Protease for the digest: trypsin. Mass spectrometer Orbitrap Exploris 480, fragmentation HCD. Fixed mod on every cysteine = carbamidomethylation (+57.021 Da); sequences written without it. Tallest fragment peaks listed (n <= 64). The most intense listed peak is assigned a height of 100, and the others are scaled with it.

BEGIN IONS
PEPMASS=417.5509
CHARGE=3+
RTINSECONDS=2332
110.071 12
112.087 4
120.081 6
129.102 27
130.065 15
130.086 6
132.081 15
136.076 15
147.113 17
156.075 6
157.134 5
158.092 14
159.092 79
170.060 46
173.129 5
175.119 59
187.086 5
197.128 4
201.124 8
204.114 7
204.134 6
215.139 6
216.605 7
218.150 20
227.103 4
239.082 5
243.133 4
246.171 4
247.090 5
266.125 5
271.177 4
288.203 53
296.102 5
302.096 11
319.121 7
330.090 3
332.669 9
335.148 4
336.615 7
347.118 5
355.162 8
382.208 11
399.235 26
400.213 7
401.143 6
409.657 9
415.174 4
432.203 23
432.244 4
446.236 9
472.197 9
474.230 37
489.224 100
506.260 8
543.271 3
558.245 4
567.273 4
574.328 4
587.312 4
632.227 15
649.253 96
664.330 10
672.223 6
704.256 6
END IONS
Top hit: TRSEIPEQYK [very likely]
Elemental formula: C54H87N15O19; Theoretical neutral mass: 1249.6303 Da; Precursor error: +0.5 ppm; Backbone bonds with an ion: 4 of 9; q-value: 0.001; Order not fixed by the main ion series: T1-E4, E7-Y9
Identified fragments:
112.087 R-NH3 immonium
129.102 y1-H2O
130.086 y1-NH3
136.076 Y immonium
147.113 y1
332.669 y5²⁺
446.236 a4
474.230 b4
567.273 y4
587.312 b5
664.330 y5